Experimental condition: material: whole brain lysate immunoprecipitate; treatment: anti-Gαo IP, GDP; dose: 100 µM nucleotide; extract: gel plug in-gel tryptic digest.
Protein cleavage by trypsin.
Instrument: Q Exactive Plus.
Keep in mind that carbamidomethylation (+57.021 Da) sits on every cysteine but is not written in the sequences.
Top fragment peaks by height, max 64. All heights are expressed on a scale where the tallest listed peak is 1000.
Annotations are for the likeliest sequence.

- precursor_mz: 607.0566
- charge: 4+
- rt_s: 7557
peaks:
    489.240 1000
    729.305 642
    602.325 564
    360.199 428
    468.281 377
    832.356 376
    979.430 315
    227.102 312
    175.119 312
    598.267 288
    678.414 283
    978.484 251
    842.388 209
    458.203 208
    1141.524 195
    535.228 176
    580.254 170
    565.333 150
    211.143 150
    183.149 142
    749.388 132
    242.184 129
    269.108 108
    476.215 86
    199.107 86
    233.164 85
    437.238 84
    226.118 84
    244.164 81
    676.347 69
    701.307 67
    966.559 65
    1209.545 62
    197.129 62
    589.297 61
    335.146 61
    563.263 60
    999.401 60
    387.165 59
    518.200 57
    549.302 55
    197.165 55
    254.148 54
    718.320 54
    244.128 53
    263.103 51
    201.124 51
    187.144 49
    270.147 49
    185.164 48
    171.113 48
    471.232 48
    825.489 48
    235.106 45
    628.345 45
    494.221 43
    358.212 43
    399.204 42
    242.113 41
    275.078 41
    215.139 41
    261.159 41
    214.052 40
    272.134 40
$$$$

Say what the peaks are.
175.119 y1 +R, 360.199 y3 +AN, 489.240 y4 +E, 602.325 y5 +I, 749.388 y6 +F, 1141.524 y9 +YND, 242.184 b2 +KL, 468.281 b4 +PE, 565.333 b5 +P, 678.414 b6 +L, 825.489 b7 +F, 272.134 y2-NH3, 471.232 y4-H2O, 183.149 internal LP-CO, 199.107 internal PE-CO, 211.143 internal LP, 227.102 internal PE, 233.164 internal LF-CO, 235.106 internal DF-CO, 244.128 internal DK, 261.159 internal LF, 263.103 internal DF, 358.212 internal PLF, 437.238 internal LPEP

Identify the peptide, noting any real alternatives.
KLPEPLFTDDKYNDFIEANR
Certainty: very high

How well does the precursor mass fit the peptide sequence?
The calculated m/z equals 607.0563; accordingly, the error equals +0.5 ppm.

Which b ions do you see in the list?
b2, b4, b5, b6 and b7.

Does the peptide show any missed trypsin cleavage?
Count: 2. Location: after K1 and K11.